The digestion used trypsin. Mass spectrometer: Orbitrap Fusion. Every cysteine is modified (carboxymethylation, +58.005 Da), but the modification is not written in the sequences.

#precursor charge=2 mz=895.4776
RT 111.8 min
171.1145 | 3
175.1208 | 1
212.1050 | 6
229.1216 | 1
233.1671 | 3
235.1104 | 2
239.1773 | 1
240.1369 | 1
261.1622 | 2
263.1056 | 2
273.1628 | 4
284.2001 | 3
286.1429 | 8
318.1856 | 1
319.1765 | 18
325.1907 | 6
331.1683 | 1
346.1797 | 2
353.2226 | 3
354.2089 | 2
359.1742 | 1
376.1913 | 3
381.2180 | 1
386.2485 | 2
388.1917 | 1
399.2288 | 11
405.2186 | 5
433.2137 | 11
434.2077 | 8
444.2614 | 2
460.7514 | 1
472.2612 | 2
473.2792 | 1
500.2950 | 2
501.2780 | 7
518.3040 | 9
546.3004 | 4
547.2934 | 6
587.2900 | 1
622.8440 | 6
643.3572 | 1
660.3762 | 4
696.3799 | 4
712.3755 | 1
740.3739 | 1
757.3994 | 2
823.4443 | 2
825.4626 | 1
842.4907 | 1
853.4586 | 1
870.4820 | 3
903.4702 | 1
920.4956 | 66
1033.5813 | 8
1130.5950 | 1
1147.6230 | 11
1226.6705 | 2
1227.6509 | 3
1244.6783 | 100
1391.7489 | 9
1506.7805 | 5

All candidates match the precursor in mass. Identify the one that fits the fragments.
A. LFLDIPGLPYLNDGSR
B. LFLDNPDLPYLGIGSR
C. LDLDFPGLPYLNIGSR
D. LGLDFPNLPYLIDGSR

D

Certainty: near certain
Matched peaks: 171.1145 (b2), 175.1208 (y1), 212.1050 (PN internal), 229.1216 (LD internal), 235.1104 (DF-CO internal), 263.1056 (DF internal), 284.2001 (b3), 286.1429 (GLD internal), 319.1765 (y3), 325.1907 (PNL internal), 359.1742 (FPN internal), 376.1913 (LDF internal), 381.2180 (b4-H2O), 399.2288 (b4), 433.2137 (GLDF internal), 434.2077 (y4), 460.7514 (y8 2+), 472.2612 (FPNL internal), 518.3040 (a5), 546.3004 (b5), 547.2934 (y5), 622.8440 (y11 2+), 643.3572 (b6), 660.3762 (y6), 696.3799 (y12 2+), 740.3739 (b7-NH3), 757.3994 (b7), 823.4443 (y7), 842.4907 (a8), 853.4586 (b8-NH3), 870.4820 (b8), 903.4702 (y8-NH3), 920.4956 (y8), 1033.5813 (y9), 1130.5950 (b10), 1147.6230 (y10), 1226.6705 (y11-H2O), 1227.6509 (y11-NH3), 1244.6783 (y11), 1391.7489 (y12), 1506.7805 (y13)